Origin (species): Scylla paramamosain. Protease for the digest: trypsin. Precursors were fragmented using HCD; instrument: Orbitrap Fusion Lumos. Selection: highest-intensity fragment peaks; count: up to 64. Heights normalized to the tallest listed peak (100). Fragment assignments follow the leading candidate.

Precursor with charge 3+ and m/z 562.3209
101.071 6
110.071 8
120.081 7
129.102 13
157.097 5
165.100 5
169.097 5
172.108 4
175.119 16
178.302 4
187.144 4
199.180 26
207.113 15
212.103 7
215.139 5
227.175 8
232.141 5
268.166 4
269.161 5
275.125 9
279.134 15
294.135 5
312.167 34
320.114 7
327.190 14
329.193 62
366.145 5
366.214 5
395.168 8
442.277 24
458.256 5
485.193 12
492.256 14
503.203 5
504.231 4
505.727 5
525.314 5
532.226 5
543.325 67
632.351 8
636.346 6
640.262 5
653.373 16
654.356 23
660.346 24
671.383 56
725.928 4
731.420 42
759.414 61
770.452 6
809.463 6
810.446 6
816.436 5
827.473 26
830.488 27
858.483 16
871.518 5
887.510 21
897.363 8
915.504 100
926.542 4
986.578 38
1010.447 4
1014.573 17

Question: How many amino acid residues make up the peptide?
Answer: Residues: 16.

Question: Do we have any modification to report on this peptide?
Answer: No modifications to list.

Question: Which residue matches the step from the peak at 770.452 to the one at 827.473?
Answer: Delta = 57.021; match: glycine (G) (residue mass 57.021).

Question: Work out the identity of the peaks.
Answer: 175.119 y1, 232.141 y2, 329.193 y3, 165.100 y3^2, 442.277 y4, 543.325 y5, 671.383 y6, 770.452 y7, 827.473 y8, 926.542 y9, 725.928 y14^2, 492.256 b4, 660.346 b6, 759.414 b7, 858.483 b8, 915.504 b9, 458.256 b9^2, 1014.573 b10, 312.167 y3-NH3, 525.314 y5-H2O, 653.373 y6-H2O, 654.356 y6-NH3, 327.190 y6-H2O^2, 809.463 y8-H2O, 810.446 y8-NH3, 207.113 a2, 632.351 a6, 731.420 a7, 830.488 a8, 887.510 a9, 986.578 a10, 129.102 internal VG-CO, 157.097 internal VG, 169.097 internal PA, 187.144 internal TL-CO, 215.139 internal TL, 268.166 internal PAV, 101.071 Imm-Q, 120.081 Imm-F

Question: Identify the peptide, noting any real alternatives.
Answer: SFTRPAVVGVQTLPGR
How sure: secure, 99%

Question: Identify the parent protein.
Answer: Uncharacterized protein (O3P69_007563, A0AAW0UYQ3), residues 39 to 54 (not unique: other genes encoding it, 1).

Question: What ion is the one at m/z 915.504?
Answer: m/z 915.504 represents b9, namely the first 9 residues (SFTRPAVVG), charge 1+.

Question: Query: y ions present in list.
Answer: y1, y2, y3, y4, y5, y6, y7, y8, y9 and y14.